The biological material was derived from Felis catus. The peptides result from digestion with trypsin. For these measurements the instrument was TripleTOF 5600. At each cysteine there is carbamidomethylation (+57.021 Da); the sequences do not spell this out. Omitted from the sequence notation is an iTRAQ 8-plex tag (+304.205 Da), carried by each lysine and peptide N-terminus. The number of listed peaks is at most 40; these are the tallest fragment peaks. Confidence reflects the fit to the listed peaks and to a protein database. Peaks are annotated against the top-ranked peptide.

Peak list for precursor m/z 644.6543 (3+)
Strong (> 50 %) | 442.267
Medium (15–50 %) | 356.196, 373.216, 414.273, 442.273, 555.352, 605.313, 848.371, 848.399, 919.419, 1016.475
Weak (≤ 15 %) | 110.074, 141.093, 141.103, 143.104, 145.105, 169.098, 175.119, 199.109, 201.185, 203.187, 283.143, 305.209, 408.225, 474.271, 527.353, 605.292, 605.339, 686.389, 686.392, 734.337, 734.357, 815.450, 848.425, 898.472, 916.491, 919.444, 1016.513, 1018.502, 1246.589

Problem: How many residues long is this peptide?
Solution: A total of 14 residues.

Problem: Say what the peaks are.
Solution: {"imm(H)": 110.074, "internal PA-CO": 141.103, "internal PA": 169.098, "y1": 175.119, "internal TP": 199.109, "internal PAN": 283.143, "y3-NH3": 356.196, "y3": 373.216, "b4++": 408.225, "a1": 414.273, "b1": 442.273, "y4": 474.271, "a2": 527.353, "b2": 555.352, "y5": 605.313, "b3": 686.392, "y6": 734.357, "b4": 815.450, "y7": 848.399, "b5-H2O": 898.472, "b5": 916.491, "y8": 919.419, "y9": 1016.475, "y11": 1246.589}

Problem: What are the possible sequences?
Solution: HLMETPANEMTPTR
Certainty: 99%

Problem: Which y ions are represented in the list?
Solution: y1, y3, y4, y5, y6, y7, y8, y9 and y11.

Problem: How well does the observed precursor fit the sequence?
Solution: Using the theoretical m/z of 644.6589, one obtains an error of -7.1 ppm.